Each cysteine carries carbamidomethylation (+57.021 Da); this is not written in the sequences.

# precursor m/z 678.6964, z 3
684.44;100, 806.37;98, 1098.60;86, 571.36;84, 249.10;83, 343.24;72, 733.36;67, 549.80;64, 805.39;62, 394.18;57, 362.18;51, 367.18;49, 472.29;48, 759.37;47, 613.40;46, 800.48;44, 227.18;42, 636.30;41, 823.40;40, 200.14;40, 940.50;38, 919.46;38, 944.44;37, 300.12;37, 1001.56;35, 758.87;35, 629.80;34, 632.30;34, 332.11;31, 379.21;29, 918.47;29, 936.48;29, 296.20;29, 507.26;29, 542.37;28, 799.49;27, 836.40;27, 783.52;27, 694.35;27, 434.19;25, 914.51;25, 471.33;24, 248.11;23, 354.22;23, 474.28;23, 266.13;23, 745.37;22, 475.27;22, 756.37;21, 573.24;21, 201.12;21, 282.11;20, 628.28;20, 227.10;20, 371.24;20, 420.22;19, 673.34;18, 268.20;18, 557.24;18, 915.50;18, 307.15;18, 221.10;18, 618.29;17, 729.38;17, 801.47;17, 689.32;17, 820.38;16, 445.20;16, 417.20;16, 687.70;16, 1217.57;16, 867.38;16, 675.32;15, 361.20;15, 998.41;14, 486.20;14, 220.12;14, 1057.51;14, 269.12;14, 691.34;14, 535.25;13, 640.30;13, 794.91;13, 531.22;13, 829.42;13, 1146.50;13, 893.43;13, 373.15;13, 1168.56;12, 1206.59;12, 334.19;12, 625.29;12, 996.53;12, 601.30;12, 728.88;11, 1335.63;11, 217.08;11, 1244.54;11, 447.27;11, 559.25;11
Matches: {"QHLLSEDLPSDWAAKPVK": "99%"}
Mods: none | Elemental formula: C92H144N24O28 | Calculated monoisotopic mass: 2033.0582 Da | Intensity explained: 42% | Backbone bonds with an ion: 11 of 17 | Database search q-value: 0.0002 | Neutral mass: 2033.067 Da | Order taken from the database: Q1-H2, L4-D7, P16-K18
Marked peaks:
248.11 → b2-H2O+
249.10 → b2-NH3+
266.13 → b2+
282.11 → int(PSD-H2O)
300.12 → int(PSD)
332.11 → int(SED)
343.24 → y3+
361.20 → b3-H2O+
362.18 → b3-NH3+
373.15 → int(DWA)
379.21 → b3+
445.20 → int(LSED)
471.33 → y4+
474.28 → b4-H2O+
475.27 → b4-NH3+
486.20 → int(PSDW)
542.37 → y5+
549.80 → y10++
557.24 → int(PSDWA)
613.40 → y6+
618.29 → b11++
628.28 → int(PSDWAA)
691.34 → b6-NH3+
799.49 → y7+
805.39 → b7-H2O+
806.37 → b7-NH3+
823.40 → b7+
914.51 → y8+
918.47 → b8-H2O+
919.46 → b8-NH3+
936.48 → b8+
1001.56 → y9+
1098.60 → y10+
1217.57 → b11-H2O+

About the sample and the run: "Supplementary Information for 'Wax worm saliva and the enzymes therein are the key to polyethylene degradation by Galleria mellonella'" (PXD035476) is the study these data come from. Sample from Galleria mellonella. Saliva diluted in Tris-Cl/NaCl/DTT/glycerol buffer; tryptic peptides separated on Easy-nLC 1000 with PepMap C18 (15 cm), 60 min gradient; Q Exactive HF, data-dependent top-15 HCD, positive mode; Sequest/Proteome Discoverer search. Experimental condition: material: saliva; time: larva; medium: beeswax. The protease here was trypsin. Acquisition was done on Q Exactive HF.